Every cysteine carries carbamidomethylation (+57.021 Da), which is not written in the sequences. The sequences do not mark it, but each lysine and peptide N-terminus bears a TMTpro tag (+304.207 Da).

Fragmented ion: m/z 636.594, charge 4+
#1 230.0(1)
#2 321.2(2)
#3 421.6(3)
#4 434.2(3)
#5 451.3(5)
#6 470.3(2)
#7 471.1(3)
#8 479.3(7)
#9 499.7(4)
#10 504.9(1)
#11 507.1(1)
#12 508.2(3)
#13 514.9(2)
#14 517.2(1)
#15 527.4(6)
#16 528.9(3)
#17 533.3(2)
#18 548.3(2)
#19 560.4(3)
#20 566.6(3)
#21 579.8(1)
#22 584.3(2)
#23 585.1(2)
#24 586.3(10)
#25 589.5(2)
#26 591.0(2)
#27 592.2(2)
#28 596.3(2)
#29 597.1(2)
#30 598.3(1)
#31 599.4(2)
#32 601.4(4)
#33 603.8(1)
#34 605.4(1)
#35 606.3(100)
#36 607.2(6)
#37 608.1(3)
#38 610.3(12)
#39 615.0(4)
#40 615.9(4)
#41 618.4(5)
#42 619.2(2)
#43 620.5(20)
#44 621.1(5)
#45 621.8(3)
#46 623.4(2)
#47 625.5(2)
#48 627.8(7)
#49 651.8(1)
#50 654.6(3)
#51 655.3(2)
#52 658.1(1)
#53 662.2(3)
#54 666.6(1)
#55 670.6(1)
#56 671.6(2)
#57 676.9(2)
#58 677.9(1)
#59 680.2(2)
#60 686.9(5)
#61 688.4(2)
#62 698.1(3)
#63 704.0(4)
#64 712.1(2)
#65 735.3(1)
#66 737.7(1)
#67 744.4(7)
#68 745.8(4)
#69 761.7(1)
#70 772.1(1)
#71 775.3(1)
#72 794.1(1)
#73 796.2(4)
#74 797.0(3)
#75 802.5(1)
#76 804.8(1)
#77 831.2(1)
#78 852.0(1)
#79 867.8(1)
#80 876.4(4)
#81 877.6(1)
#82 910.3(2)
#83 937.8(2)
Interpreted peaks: b1+ 434.2 | y1+ 451.3 | b7++ 528.9 | b8++ 586.3 | b9++ 615.0 | y7++ 686.9 | y8++ 744.4 | b11++ 745.8
Best candidate: EVHGN[Deamidated]DVDGM[Oxidation]DLGKK
Confidence in the match: 0.90
Intensity explained: 12%; Backbone bonds with an ion: 6 of 14; Order not shown by the fragments: V2-V7, M10-D11, L12-K14

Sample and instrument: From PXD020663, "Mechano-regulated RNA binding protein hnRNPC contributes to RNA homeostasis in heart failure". Species of origin: Homo sapiens. Proteins were subjected to digestion with trypsin. Precursors were fragmented using CID; instrument: Orbitrap Fusion Lumos. MS2 resolution: low (0.5 m/z tolerance).